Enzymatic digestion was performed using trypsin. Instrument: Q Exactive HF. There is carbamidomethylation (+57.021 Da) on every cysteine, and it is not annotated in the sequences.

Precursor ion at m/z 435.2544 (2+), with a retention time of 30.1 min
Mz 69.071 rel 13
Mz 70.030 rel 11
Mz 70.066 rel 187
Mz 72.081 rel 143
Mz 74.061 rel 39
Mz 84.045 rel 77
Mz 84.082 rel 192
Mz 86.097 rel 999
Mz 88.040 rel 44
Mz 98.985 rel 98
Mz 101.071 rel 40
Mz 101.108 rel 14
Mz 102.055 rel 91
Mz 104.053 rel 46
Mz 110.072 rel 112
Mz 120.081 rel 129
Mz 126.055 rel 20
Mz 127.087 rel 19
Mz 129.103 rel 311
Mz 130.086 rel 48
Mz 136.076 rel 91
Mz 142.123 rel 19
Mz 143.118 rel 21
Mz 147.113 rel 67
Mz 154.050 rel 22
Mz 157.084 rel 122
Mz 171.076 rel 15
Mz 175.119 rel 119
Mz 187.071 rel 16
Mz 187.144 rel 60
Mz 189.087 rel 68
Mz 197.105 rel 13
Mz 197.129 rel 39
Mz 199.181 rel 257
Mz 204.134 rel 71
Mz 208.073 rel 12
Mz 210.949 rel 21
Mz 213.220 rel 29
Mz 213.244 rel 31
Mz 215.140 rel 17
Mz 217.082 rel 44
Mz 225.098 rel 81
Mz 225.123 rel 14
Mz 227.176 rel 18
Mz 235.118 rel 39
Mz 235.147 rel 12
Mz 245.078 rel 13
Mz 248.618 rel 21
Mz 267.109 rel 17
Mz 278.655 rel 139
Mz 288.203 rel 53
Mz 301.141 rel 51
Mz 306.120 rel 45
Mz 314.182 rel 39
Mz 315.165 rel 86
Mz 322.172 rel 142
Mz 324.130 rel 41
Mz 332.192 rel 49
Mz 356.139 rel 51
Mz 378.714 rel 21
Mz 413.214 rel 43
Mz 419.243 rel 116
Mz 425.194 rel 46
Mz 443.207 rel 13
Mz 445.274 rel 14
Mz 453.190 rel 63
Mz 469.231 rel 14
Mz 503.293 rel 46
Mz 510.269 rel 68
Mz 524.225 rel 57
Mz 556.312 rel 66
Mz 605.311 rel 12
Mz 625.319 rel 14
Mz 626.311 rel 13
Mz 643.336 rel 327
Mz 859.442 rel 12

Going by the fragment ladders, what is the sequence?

In neutral form, the 2+ precursor at m/z 435.2544 has a mass of 868.494 Da.

Start at 19.018 (water plus a proton) and follow the y series from the C-terminus:
y1 175.119: +156.101 = R
y2 288.203: +113.084 = L/I
y3 419.243: +131.040 = M
y5 643.336: +224.093 = a gap that could be H + S
Last y ion to MH+: 226.17 = a mass that would fit L/I + L/I

That gives [gap 226.17][gap 224.093]MLR; these steps do not settle the rest. Any L could be I.

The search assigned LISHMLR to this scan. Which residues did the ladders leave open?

226.17 Da is LI, whose residues add up to 226.168.
224.093 Da is SH, whose residues add up to 224.091.
Total: 868.495 Da calculated, 868.494 Da from the precursor.

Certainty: high, 99%
Ions assigned:
m/z 86.097: immonium L/I
m/z 104.053: immonium M
m/z 110.072: immonium H
m/z 175.119: y1
m/z 197.105: SH-CO internal
m/z 199.181: a2
m/z 225.098: SH internal
m/z 227.176: b2
m/z 278.655: y4^2+
m/z 288.203: y2
m/z 322.172: y5^2+
m/z 356.139: SHM internal
m/z 378.714: y6^2+
m/z 419.243: y3
m/z 625.319: y5-H2O
m/z 626.311: y5-NH3
m/z 643.336: y5